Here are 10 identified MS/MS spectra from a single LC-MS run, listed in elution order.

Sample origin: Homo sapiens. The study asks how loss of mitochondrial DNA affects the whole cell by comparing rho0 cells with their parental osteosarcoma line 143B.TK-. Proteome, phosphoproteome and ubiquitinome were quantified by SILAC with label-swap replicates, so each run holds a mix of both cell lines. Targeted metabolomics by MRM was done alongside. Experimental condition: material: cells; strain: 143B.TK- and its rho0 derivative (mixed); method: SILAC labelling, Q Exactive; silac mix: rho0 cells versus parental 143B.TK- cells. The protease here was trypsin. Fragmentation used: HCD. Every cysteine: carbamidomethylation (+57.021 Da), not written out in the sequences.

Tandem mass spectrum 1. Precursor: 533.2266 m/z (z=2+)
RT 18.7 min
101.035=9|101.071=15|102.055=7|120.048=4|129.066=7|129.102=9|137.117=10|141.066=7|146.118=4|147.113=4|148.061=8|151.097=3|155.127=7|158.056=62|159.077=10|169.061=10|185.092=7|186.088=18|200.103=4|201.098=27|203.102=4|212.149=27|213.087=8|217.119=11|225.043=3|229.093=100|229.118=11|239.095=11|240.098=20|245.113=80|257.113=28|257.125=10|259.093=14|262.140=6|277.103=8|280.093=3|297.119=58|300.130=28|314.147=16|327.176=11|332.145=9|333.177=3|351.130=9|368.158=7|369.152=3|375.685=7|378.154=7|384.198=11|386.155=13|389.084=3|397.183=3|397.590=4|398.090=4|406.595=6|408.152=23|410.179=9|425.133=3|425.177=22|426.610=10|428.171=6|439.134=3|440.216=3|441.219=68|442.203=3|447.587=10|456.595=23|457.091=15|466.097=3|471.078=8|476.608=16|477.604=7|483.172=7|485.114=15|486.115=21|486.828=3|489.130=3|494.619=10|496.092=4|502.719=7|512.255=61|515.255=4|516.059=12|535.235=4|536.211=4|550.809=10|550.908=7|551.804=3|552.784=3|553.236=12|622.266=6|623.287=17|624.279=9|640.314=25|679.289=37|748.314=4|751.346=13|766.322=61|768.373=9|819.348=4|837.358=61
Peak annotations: 147.113 is y1 | 262.140 is y2 | 333.177 is y3 | 535.235 is y5 | 622.266 is y6 | 679.289 is y7 | 766.322 is y8 | 837.358 is y9 | 101.035 is b1 | 158.056 is b2 | 229.093 is b3 | 300.130 is b4 | 129.102 is y1-H2O | 245.113 is y2-NH3 | 748.314 is y8-H2O | 819.348 is y9-H2O | 410.179 is y9-H2O++ | 369.152 is b5-H2O | 201.098 is a3 | 200.103 is internal GAA
Best match: (+43.01)-GGAASGSDSADK (99%)
Chemical formula: C39H64N14O21

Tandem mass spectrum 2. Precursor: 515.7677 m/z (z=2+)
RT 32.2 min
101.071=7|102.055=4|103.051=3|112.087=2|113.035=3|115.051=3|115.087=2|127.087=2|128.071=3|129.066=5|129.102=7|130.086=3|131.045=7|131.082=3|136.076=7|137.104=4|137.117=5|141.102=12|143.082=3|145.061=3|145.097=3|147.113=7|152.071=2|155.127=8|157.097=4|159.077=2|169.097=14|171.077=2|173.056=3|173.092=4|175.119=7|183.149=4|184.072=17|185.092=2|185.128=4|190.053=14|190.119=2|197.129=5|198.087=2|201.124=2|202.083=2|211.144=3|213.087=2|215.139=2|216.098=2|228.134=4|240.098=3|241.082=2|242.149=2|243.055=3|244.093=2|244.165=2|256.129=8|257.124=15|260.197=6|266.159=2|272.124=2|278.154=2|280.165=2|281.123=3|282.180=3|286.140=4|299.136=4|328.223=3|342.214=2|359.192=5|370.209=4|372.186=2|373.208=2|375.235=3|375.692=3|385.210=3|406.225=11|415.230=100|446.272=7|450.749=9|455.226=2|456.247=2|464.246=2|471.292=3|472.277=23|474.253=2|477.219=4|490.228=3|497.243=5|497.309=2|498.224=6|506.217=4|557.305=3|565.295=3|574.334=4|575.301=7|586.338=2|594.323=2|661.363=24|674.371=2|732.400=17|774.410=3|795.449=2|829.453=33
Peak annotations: 175.119 is y1 | 375.235 is y3 | 446.272 is y4 | 574.334 is y5 | 661.363 is y6 | 732.400 is y7 | 829.453 is y8 | 415.230 is y8++ | 450.749 is y9++ | 131.045 is b1 | 202.083 is b2 | 299.136 is b3 | 557.305 is y5-NH3 | 406.225 is y8-H2O++ | 184.072 is b2-H2O | 281.123 is b3-H2O | 103.051 is a1 | 131.082 is internal AS-CO | 141.102 is internal AP-CO | 159.077 is internal AS | 169.097 is internal AP | 198.087 is internal SQ-H2O | 201.124 is internal SL | 216.098 is internal SQ | 256.129 is internal PAS | 455.226 is internal PASQA | 101.071 is imm(Q) | 112.087 is imm(R-NH3)
Best match: (+43.01)-SAPASQASLR (99%)
Chemical formula: C41H71N15O16

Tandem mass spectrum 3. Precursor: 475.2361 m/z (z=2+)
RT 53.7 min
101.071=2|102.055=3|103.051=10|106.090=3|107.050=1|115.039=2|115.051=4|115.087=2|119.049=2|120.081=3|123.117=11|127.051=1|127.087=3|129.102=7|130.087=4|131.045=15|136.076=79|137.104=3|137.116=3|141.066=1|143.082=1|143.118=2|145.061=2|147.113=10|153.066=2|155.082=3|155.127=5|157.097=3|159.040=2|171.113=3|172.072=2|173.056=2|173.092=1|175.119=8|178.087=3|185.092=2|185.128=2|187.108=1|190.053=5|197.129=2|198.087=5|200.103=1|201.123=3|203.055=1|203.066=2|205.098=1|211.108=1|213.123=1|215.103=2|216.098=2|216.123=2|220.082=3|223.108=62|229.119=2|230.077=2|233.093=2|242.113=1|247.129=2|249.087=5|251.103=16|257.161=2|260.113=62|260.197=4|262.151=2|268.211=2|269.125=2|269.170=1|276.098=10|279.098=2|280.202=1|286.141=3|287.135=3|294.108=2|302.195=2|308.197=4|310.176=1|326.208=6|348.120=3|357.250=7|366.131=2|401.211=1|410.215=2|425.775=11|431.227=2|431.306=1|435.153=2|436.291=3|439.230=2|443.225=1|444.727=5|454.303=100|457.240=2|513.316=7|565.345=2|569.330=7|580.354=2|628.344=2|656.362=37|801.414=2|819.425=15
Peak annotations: 147.113 is y1 | 260.197 is y2 | 357.250 is y3 | 454.303 is y4 | 569.330 is y5 | 656.362 is y6 | 819.425 is y7 | 410.215 is y7++ | 131.045 is b1 | 294.108 is b2 | 129.102 is y1-H2O | 130.087 is y1-NH3 | 436.291 is y4-H2O | 801.414 is y7-H2O | 401.211 is y7-H2O++ | 276.098 is b2-H2O | 103.051 is a1 | 203.066 is internal SD | 223.108 is internal YS-CO | 233.093 is internal YS-H2O | 251.103 is internal YS | 308.197 is internal PPL | 348.120 is internal YSD-H2O | 366.131 is internal YSD | 136.076 is imm(Y)
Best match: (+43.01)-SYSDPPLK (99%)
Chemical formula: C42H64N10O15

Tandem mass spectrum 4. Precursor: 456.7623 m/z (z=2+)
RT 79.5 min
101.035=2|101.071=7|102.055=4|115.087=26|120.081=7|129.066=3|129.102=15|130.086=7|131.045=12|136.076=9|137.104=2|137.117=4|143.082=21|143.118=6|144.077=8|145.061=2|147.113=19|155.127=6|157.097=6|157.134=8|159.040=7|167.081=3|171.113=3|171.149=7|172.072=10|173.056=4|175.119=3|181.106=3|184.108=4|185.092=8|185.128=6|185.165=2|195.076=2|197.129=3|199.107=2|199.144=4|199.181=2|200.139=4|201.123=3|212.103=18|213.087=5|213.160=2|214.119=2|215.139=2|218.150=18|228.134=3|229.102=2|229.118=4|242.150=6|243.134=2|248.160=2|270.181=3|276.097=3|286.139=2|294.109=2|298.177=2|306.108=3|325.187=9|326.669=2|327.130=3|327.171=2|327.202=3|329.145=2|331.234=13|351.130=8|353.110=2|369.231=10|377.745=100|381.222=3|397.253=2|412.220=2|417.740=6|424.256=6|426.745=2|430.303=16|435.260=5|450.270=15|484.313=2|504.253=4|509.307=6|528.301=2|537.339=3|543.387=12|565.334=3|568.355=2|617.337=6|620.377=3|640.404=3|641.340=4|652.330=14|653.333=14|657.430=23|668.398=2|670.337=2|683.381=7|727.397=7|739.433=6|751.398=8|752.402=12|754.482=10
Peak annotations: 147.113 is y1 | 218.150 is y2 | 331.234 is y3 | 430.303 is y4 | 543.387 is y5 | 657.430 is y6 | 754.482 is y7 | 377.745 is y7++ | 159.040 is b1 | 129.102 is y1-H2O | 130.086 is y1-NH3 | 200.139 is y2-H2O | 201.123 is y2-NH3 | 640.404 is y6-NH3 | 369.231 is y7-NH3++ | 353.110 is b3-NH3 | 131.045 is a1 | 325.187 is internal PNI | 327.202 is internal NIV | 424.256 is internal PNIV | 537.339 is internal PNIVI
Best match: (+43.01)-DPNIVIAK (99%)
Chemical formula: C40H69N11O13

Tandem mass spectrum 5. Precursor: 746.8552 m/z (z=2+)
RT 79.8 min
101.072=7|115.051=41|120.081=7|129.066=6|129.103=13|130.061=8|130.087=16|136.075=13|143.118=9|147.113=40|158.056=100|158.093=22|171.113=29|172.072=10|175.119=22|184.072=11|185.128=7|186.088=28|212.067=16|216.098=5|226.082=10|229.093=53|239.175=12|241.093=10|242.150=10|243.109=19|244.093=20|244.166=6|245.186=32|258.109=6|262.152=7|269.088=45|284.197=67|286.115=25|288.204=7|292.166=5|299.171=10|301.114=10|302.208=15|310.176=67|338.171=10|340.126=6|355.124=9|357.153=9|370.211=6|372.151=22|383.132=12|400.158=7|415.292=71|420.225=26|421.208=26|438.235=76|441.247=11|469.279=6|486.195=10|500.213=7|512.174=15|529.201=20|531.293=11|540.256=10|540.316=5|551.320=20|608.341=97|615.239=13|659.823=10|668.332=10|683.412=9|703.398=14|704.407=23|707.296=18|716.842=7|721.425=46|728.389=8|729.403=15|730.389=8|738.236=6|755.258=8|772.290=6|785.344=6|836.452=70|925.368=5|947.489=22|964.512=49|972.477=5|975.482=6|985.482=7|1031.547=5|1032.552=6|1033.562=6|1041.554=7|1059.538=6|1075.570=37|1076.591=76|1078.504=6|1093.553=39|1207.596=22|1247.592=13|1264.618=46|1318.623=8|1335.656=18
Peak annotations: 147.113 is y1 | 310.176 is y2 | 438.235 is y3 | 551.320 is y4 | 608.341 is y5 | 721.425 is y6 | 836.452 is y7 | 964.512 is y8 | 1093.553 is y9 | 1207.596 is y10 | 1264.618 is y11 | 1335.656 is y12 | 668.332 is y12++ | 158.056 is b1 | 229.093 is b2 | 286.115 is b3 | 400.158 is b4 | 529.201 is b5 | 772.290 is b7 | 129.103 is y1-H2O | 130.087 is y1-NH3 | 292.166 is y2-H2O | 420.225 is y3-H2O | 421.208 is y3-NH3 | 947.489 is y8-NH3 | 1247.592 is y11-NH3 | 1318.623 is y12-NH3 | 659.823 is y12-NH3++ | 212.067 is b2-NH3 | 269.088 is b3-NH3 | 383.132 is b4-NH3 | 512.174 is b5-NH3 | 755.258 is b7-NH3 | 925.368 is b9-NH3 | 130.061 is a1 | 129.066 is internal AG | 143.118 is internal LG-CO | 171.113 is internal LG | 172.072 is internal GN | 216.098 is internal NE-CO | 226.082 is internal NE-H2O | 242.150 is internal IQ | 243.109 is internal AGN | 244.093 is internal NE | 258.109 is internal EQ | 284.197 is internal LGI | 299.171 is internal GIQ | 301.114 is internal GNE | 372.151 is internal NEQ | 101.072 is imm(Q) | 136.075 is imm(Y)
Best match: (+43.01)-NAGNEQDLGIQYK (99%)
Chemical formula: C62H97N19O24

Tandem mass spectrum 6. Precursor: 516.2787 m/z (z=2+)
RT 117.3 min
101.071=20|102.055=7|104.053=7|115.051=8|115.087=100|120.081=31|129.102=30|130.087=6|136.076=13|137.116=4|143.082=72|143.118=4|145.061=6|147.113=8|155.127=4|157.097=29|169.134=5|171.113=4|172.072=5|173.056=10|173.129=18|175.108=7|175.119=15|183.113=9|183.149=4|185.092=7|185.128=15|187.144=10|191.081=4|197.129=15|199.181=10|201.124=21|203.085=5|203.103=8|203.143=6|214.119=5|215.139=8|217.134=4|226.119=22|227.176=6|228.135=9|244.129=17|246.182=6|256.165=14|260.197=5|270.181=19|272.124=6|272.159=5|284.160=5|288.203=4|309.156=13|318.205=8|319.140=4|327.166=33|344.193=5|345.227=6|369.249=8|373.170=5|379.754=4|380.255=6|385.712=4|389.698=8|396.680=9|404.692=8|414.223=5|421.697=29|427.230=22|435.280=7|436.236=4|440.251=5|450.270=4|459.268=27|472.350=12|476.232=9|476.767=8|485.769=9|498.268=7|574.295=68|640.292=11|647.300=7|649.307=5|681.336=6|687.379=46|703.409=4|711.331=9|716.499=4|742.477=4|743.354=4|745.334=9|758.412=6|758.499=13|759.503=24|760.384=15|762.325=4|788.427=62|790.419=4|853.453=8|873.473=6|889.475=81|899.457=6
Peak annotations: 175.119 is y1 | 288.203 is y2 | 345.227 is y3 | 459.268 is y4 | 574.295 is y5 | 687.379 is y6 | 344.193 is y6++ | 788.427 is y7 | 889.475 is y8 | 143.082 is b1 | 244.129 is b2 | 385.712 is y7-H2O++ | 436.236 is y8-H2O++ | 226.119 is b2-H2O | 327.166 is b3-H2O | 440.251 is b4-H2O | 115.087 is a1 | 143.118 is internal GL-CO | 171.113 is internal GL | 172.072 is internal NG | 175.108 is internal TT-CO | 185.092 is internal TT-H2O | 187.144 is internal TL-CO | 197.129 is internal TL-H2O | 203.103 is internal TT | 215.139 is internal TL
Best match: (+43.01)-VTTLDNGLR (99%)
Chemical formula: C42H74N14O16

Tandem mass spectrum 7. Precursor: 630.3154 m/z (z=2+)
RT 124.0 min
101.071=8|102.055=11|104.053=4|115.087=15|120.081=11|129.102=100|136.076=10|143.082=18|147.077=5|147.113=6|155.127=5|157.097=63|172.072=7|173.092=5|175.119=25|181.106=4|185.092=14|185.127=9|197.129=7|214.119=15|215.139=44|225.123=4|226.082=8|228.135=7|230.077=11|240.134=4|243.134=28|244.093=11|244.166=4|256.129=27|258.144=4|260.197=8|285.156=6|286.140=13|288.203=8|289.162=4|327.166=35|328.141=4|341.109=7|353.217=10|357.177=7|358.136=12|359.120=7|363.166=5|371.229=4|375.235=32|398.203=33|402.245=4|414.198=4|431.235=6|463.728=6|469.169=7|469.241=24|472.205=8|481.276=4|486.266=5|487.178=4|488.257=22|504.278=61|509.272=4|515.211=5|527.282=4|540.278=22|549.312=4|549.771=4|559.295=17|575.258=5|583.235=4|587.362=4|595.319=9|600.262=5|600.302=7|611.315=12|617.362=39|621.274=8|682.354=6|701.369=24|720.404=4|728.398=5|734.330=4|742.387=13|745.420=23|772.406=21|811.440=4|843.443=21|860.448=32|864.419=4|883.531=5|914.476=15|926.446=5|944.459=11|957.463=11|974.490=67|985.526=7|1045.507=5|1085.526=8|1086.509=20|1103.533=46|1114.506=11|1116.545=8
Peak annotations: 175.119 is y1 | 288.203 is y2 | 375.235 is y3 | 504.278 is y4 | 617.362 is y5 | 745.420 is y6 | 860.448 is y7 | 974.490 is y8 | 1103.533 is y9 | 157.097 is b1 | 286.140 is b2 | 515.211 is b4 | 486.266 is y4-H2O | 728.398 is y6-NH3 | 957.463 is y8-NH3 | 1086.509 is y9-NH3 | 129.102 is a1 | 258.144 is a2 | 215.139 is internal IE-CO | 225.123 is internal IE-H2O | 226.082 is internal EN-H2O | 230.077 is internal ND | 243.134 is internal IE | 244.093 is internal EN | 341.109 is internal END-H2O | 357.177 is internal DQI | 358.136 is internal NDQ | 359.120 is internal END | 487.178 is internal ENDQ | 101.071 is imm(Q) | 102.055 is imm(E)
Best match: (+43.01)-LENDQIESLR (99%)
Chemical formula: C51H86N16O21

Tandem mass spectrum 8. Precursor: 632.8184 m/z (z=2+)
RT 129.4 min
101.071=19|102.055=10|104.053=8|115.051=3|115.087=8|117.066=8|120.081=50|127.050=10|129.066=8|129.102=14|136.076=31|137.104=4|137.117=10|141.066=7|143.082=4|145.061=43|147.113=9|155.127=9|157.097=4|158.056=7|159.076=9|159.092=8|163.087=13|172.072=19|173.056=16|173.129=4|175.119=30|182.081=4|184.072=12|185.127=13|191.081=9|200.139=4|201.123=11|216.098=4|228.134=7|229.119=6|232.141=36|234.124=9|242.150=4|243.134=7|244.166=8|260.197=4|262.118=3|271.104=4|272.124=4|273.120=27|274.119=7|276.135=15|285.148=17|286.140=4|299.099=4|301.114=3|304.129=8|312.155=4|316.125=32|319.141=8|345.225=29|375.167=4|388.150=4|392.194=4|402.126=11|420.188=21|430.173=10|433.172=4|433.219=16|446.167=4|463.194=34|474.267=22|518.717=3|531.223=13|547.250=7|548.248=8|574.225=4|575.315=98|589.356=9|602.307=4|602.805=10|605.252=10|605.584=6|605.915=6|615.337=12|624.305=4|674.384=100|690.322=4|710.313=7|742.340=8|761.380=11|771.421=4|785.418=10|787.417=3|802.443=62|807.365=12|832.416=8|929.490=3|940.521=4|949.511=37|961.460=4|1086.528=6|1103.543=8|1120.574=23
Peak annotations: 175.119 is y1 | 232.141 is y2 | 345.225 is y3 | 474.267 is y4 | 575.315 is y5 | 674.384 is y6 | 802.443 is y7 | 949.511 is y8 | 1120.574 is y10 | 145.061 is b1 | 316.125 is b3 | 463.194 is b4 | 690.322 is b6 | 785.418 is y7-NH3 | 1103.543 is y10-NH3 | 184.072 is b2-H2O | 299.099 is b3-NH3 | 446.167 is b4-NH3 | 574.225 is b5-NH3 | 117.066 is a1 | 624.305 is precursor-NH3++ | 172.072 is internal GN | 173.129 is internal VT-CO | 200.139 is internal QV-CO | 201.123 is internal VT | 228.134 is internal QV | 234.124 is internal NF-CO | 243.134 is internal EL | 262.118 is internal NF | 276.135 is internal FQ | 319.141 is internal GNF | 101.071 is imm(Q) | 102.055 is imm(E) | 120.081 is imm(F)
Best match: (+43.01)-TGNFQVTELGR (99%)
Chemical formula: C53H85N17O19

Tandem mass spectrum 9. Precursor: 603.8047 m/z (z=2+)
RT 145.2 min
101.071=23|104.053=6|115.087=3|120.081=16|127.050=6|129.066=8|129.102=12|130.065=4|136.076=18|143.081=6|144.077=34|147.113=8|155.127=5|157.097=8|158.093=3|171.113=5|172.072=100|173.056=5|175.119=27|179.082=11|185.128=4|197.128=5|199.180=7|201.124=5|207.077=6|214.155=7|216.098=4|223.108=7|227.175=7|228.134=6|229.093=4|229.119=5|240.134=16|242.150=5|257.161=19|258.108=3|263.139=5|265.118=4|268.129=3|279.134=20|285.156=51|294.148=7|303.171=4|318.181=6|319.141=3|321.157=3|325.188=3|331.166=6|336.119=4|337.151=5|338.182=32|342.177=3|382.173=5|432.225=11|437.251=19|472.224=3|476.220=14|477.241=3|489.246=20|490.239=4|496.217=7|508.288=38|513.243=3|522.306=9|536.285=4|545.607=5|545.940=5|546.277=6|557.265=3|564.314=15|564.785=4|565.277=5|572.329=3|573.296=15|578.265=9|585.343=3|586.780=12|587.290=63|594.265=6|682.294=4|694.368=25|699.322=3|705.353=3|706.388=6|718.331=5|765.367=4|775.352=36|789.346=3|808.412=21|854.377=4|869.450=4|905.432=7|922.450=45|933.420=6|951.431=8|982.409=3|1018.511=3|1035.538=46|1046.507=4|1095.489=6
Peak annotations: 175.119 is y1 | 338.182 is y2 | 437.251 is y3 | 508.288 is y4 | 694.368 is y5 | 808.412 is y6 | 922.450 is y7 | 1035.538 is y8 | 172.072 is b1 | 285.156 is b2 | 513.243 is b4 | 699.322 is b5 | 158.093 is y1-NH3 | 321.157 is y2-NH3 | 905.432 is y7-NH3 | 1018.511 is y8-NH3 | 268.129 is b2-NH3 | 382.173 is b3-NH3 | 496.217 is b4-NH3 | 682.294 is b5-NH3 | 144.077 is a1 | 257.161 is a2 | 171.113 is internal AV | 228.134 is internal LN | 229.093 is internal NN | 263.139 is internal VY | 342.177 is internal LNN | 101.071 is imm(Q) | 136.076 is imm(Y)
Best match: (+43.01)-QLNNWAVYR (99%)
Chemical formula: C54H79N17O15

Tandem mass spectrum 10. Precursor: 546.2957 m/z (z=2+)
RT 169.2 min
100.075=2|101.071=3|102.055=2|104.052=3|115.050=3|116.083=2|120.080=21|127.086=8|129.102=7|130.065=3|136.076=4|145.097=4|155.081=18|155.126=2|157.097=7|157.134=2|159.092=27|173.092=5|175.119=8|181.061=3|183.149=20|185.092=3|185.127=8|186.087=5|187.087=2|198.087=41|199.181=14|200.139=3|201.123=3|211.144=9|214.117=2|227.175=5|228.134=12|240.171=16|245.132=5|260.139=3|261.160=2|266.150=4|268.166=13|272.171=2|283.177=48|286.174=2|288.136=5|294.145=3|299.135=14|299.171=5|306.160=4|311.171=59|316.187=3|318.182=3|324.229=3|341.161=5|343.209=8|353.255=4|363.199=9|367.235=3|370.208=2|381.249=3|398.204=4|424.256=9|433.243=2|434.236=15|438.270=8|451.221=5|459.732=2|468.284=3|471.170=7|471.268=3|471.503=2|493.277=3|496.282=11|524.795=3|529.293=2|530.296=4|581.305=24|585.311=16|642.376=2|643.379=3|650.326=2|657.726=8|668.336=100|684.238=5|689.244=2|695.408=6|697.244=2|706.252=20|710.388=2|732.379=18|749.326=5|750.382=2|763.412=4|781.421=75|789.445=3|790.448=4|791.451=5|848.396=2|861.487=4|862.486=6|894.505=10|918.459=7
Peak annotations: 175.119 is y1 | 363.199 is y3 | 434.236 is y4 | 581.305 is y5 | 668.336 is y6 | 781.421 is y7 | 894.505 is y8 | 496.282 is y9++ | 198.087 is b2 | 311.171 is b3 | 424.256 is b4 | 650.326 is y6-H2O | 763.412 is y7-H2O | 493.277 is b5-H2O | 283.177 is a3 | 183.149 is internal PI-CO | 199.181 is internal IL-CO | 201.123 is internal LS | 211.144 is internal PI | 227.175 is internal IL | 324.229 is internal PIL | 120.080 is imm(F)
Best match: (+43.01)-GPILSFASTR (99%)
Chemical formula: C48H78N14O15